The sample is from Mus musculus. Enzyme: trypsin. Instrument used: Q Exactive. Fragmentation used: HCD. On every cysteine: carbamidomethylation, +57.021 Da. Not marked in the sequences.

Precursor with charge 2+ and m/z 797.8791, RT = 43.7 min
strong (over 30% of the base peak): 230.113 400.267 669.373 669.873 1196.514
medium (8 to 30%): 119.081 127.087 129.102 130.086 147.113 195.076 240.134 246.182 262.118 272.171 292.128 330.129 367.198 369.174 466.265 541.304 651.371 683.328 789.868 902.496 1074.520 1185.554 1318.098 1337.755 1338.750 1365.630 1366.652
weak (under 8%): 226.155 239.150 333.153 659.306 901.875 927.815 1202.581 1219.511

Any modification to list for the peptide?
No modifications to list.

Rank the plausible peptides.
TQYQGDNHYELVK
Confidence: very strong

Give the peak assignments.
b2: 230.113
y1-H2O: 129.102
y1: 147.113
y9: 1074.520
y2: 246.182
y1-NH3: 130.086
y5: 651.371
y11++: 683.328
y10-NH3: 1185.554
y10: 1202.581

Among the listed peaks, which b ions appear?
b2.